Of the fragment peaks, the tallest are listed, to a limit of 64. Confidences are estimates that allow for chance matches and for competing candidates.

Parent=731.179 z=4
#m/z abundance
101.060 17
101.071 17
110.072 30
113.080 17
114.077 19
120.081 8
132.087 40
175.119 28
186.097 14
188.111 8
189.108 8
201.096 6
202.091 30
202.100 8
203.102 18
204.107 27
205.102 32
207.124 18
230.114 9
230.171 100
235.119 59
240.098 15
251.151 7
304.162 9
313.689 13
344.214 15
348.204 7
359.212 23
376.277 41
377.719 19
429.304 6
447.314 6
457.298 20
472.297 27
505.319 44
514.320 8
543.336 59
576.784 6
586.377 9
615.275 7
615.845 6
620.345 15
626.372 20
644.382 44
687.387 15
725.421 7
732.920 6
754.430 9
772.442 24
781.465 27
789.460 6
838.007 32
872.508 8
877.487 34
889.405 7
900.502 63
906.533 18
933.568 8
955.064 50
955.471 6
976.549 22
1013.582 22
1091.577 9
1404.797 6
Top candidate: (tmt)-ELATQQLPHLLK(tmt)DVGSLDEK(tmt) [0.99]
Mods: a TMT 6/10/11-plex tag on the N-terminus, a TMT 6/10/11-plex tag on K12 and a TMT 6/10/11-plex tag on K20; Chemical formula: C122[13C]12H224N29[15N]3O39; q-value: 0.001; Protein: Protein S100-A13 (S100a13, P97352); Species: Mus musculus; Order not shown by the fragments: L11-K12, G15-L17
Matched peaks: y1 (376.277), y2 (505.319), y3 (620.345), y6 (877.487), y7 (976.549), y8 (1091.577), y10²⁺ (781.465), y11²⁺ (838.007), y12²⁺ (906.533), y13²⁺ (955.064), b1 (359.212), b2 (472.297), b3 (543.336), b4 (644.382), b5 (772.442), b6 (900.502), b7 (1013.582), b4-H2O (626.372), b5-H2O (754.430), a6 (872.508), PH-CO internal (207.124), TQ internal (230.114), PH internal (235.119), HL internal (251.151), LPH internal (348.204), LK(tmt)D internal (586.377), PHLLK(tmt)D internal (933.568), imm. Q (101.071), imm. H (110.072), cleaved tag (230.171)

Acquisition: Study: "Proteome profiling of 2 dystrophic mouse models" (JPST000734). Derived from Mus musculus. The sample: strain: C57BL/6 background; material: tibialis anterior muscle; health: mixed: healthy and Duchenne muscular dystrophy models; time: 80 weeks of age; multiplexed genotypes: wild type, mdx, mdx52 (3 mice each); fraction: IEF fraction 69. Digest: trypsin. The measurements used Q Exactive as the mass spectrometer and HCD for fragmentation.